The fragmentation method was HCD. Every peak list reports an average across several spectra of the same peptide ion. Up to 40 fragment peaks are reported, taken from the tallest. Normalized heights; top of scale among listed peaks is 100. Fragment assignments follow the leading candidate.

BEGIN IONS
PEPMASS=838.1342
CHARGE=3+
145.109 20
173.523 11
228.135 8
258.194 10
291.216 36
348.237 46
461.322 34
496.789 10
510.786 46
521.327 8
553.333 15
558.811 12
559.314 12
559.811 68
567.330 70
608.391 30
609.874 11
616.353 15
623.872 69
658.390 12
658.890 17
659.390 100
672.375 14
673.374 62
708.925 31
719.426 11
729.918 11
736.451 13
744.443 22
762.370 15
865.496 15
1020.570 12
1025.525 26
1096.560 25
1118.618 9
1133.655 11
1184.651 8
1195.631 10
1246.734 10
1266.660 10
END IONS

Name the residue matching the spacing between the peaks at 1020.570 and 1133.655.
Gap 113.085: leucine or isoleucine (L/I), residue mass 113.084.

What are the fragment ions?
y1	291.22
y2	348.24
y3	461.32
y4	608.39
y5	736.45
y6	865.50
y7	1025.53
y8	1096.56
y9	1195.63
y10	1266.66
b1	258.19
b6	1020.57
b6++	510.79
b7	1133.66
b7++	567.33
b8	1246.73
b8++	623.87
b9++	659.39
b10++	708.93
b11++	744.44
y5-NH3	719.43
b7-NH3++	558.81
tag ion	145.11
b7-NH3++ M+1	559.31

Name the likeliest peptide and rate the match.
{"[+144.1021]-IMTEK[+144.1021]ELLAVAC[+57.0215]EQFLGK[+144.1021]": "99%"}

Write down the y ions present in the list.
y1, y2, y3, y4, y5, y6, y7, y8, y9 and y10.

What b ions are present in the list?
b1, b6, b7, b8, b9, b10 and b11.